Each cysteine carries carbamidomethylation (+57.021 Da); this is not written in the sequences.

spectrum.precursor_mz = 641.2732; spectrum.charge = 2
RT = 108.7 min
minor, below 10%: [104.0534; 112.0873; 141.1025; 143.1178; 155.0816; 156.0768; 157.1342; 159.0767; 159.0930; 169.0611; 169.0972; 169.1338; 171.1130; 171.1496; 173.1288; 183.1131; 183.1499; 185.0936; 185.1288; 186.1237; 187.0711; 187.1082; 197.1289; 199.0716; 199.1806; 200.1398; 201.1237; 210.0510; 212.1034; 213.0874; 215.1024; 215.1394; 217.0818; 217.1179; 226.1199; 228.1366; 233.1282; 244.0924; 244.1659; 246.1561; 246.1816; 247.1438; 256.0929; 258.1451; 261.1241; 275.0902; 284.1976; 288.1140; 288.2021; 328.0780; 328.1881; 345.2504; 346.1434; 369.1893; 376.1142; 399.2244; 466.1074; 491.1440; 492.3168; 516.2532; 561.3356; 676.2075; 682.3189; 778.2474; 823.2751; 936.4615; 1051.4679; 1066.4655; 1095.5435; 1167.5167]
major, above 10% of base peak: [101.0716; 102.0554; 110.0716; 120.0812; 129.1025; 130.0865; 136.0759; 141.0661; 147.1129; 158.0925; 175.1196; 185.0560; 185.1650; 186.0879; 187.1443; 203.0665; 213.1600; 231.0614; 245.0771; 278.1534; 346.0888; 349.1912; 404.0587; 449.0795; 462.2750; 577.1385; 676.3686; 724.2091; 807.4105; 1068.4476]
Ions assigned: y1 = 147.1129, y2 = 278.1534, y3 = 349.1912, y4 = 462.2750, y6 = 676.3686, y7 = 807.4105, y8 = 936.4615, b2 = 231.0614, b3 = 346.0888, y1-18 = 129.1025, y1-17 = 130.0865, y2-17 = 261.1241, b3-18 = 328.0780, a2 = 203.0665, internal VLA = 284.1976, internal DVL = 328.1881, internal MDV = 346.1434, internal DVLA = 399.2244, internal DDEM = 491.1440, imm(E) = 102.0554, imm(M) = 104.0534
Shortlist:
1. DDDEMDVLAMK (firm, 99%)
Modifications: none | Elemental formula: C51H84N12O22S2 | Calculated monoisotopic mass: 1280.5265 Da | Error: +4.2 ppm | Species: Caenorhabditis elegans | Residues whose order the peaks leave open: D6-V7

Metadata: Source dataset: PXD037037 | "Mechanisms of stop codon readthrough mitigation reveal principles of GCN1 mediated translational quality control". Organisms in this study: Caenorhabditis elegans and Homo sapiens. Digestion: trypsin. Tandem mass spectra were obtained on Q Exactive HF by means of HCD fragmentation.